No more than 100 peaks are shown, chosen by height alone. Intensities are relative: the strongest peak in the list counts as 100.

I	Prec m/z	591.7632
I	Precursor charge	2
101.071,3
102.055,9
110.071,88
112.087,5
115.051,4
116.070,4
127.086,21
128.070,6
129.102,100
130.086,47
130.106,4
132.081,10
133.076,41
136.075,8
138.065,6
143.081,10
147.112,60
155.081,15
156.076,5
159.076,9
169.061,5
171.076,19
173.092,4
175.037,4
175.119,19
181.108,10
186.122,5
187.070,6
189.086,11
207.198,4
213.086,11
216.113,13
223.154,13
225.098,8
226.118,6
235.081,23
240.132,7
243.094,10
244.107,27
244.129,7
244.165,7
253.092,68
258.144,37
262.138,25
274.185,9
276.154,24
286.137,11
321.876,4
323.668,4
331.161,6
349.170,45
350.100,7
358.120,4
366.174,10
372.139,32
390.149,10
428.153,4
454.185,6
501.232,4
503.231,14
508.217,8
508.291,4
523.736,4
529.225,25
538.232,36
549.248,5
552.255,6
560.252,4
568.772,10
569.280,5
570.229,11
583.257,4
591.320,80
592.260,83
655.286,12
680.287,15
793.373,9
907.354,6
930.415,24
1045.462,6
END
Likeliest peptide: HDHIMSADEK - 99%
Elemental formula: C48H75N15O18S | Theoretical neutral mass: 1181.5135 Da | Precursor mass error: -1.4 ppm | Bonds covered: 7 of 9 | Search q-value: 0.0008 | Precursor neutral mass: 1181.512 Da | Order not fixed by the main ion series: S6-D8
Fragment matches:
- 102.055: imm. E
- 110.071: imm. H
- 129.102: y1-H2O
- 130.086: y1-NH3
- 130.106: y1-H2O iso1
- 147.112: y1
- 225.098: a2
- 235.081: b2-H2O
- 253.092: b2
- 258.144: y2-H2O
- 276.154: y2
- 366.174: DHI internal
- 372.139: b3-H2O
- 390.149: b3
- 454.185: b8^2+
- 503.231: b4
- 549.248: y5
- 583.257: precursor-NH3^2+
- 680.287: y6
- 793.373: y7
- 1045.462: y9

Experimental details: For digestion, trypsin was used. Source instrument: Q Exactive. Charge deconvolution was applied to those fragments whose charge was readable.